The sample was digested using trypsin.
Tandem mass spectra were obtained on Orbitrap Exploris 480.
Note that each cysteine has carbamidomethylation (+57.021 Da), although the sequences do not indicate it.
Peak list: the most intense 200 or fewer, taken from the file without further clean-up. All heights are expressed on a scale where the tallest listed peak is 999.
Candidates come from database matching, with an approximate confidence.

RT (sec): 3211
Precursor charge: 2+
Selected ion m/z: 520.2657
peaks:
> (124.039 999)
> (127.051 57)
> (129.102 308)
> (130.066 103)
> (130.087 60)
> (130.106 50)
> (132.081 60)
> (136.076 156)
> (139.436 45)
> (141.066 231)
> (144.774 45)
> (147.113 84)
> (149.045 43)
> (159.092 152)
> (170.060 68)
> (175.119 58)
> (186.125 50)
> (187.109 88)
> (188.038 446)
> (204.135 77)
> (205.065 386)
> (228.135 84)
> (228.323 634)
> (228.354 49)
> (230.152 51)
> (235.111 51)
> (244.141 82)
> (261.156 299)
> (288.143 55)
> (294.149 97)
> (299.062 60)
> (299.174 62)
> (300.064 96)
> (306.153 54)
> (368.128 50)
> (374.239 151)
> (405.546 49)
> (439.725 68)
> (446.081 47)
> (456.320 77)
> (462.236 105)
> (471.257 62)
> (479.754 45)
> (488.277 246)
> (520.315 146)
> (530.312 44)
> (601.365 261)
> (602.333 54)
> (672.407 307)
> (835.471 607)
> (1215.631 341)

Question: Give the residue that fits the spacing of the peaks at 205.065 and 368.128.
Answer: gap=163.063; residue=tyrosine (Y); residue mass=163.063

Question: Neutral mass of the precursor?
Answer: A neutral mass of 1038.517 Da follows from (m/z − 1.00728) × 2.

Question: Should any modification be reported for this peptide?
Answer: Yes, the peptide bears oxidation on M2.

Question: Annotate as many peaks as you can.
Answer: 147.113 is y1, 204.135 is y2, 261.156 is y3, 374.239 is y4, 488.277 is y5, 601.365 is y6, 672.407 is y7, 835.471 is y8, 205.065 is b2, 368.128 is b3, 129.102 is y1-H2O, 130.087 is y1-NH3, 186.125 is y2-H2O, 187.109 is y2-NH3, 471.257 is y5-NH3, 141.066 is b2-CH4SO, 228.135 is internal-IGG, 299.174 is internal-ALN, 462.236 is internal-YALN, 136.076 is immonium Y, 130.106 is y1-H2O 13C

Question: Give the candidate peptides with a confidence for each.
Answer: GM[Oxidation]YALNIGGK
Confidence in the match: confident, 99%

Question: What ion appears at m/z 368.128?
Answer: The annotation at m/z 368.128 is b3, which stands for the first 3 residues (GMY), charge 1+.

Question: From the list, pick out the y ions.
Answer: y1, y2, y3, y4, y5, y6, y7 and y8.

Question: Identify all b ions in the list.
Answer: b2 and b3.